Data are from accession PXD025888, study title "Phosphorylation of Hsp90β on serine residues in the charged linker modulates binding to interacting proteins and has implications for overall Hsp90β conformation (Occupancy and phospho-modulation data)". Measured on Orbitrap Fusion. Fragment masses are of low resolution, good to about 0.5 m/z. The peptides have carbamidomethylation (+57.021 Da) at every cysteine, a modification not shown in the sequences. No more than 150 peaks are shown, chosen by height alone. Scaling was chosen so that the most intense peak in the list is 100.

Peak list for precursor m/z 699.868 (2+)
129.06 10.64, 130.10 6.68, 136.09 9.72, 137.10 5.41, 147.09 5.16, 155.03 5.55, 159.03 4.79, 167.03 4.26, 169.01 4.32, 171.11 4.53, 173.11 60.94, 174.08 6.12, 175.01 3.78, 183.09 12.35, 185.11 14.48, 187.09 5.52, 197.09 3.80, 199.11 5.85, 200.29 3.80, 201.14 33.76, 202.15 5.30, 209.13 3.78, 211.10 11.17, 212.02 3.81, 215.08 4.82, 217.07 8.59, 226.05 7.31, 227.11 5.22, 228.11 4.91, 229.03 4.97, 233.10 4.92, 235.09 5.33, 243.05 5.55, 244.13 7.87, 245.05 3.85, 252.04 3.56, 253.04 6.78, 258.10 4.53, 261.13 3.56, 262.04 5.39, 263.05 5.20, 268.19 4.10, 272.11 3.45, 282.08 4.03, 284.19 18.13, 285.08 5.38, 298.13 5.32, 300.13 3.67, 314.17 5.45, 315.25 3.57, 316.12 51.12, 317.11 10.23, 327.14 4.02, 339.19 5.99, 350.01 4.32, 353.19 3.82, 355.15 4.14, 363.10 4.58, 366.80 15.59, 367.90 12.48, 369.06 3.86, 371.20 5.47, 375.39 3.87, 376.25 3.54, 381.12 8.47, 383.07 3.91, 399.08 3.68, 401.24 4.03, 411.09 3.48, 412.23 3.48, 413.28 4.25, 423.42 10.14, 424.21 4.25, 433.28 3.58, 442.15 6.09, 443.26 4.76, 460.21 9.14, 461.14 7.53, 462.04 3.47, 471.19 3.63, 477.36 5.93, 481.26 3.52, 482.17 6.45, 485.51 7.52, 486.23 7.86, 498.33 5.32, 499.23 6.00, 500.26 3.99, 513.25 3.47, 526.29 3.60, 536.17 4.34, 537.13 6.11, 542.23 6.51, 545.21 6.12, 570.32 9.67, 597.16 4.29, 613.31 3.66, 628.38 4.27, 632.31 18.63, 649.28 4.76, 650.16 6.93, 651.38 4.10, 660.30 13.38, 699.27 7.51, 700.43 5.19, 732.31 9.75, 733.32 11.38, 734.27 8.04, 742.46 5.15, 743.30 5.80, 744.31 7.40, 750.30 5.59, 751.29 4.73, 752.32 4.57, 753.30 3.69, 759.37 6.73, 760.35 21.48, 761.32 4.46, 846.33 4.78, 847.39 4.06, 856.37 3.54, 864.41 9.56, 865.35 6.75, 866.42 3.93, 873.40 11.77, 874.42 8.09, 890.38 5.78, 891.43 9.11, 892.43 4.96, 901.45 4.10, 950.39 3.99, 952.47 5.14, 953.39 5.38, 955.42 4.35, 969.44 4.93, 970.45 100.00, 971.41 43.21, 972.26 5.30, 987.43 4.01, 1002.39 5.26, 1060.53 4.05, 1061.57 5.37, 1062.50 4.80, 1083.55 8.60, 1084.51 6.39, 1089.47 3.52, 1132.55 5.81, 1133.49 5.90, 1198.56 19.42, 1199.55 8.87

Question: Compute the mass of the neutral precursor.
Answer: Taking the proton mass 1.00728 off the m/z and then multiplying by 2 gives 1397.721 Da.

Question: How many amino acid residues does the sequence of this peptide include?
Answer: 12 amino acid residues.

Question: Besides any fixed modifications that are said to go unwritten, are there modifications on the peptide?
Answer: Yes. Mods: a heavy SILAC label on R12.

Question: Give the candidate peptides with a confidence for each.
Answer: SIDLPIQSSLCR(+10.01) [99%]

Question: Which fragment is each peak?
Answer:
ion	m/z
y8	970.45
a2	173.11
b3	316.12
y8 isotope	971.41
b2	201.14
y6	760.35
y10	1198.56
y5	632.31
y1	185.11
b2-H2O	183.09
y7	873.40
y10 isotope	1199.55
y9	1083.55
y6(2+)	381.12
y7 isotope	874.42
y9 isotope	1084.51
y4	545.21
y6-NH3	743.30
b3-H2O	298.13
y8-H2O	952.47
y6 isotope	761.32
a4	401.24
y2-H2O	327.14
b5	526.29
y7-NH3	856.37

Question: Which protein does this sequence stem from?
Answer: Heat shock 70 kDa protein 4L (HSPA4L, O95757), residues 579 to 590.

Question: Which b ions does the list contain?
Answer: b2, b3 and b5.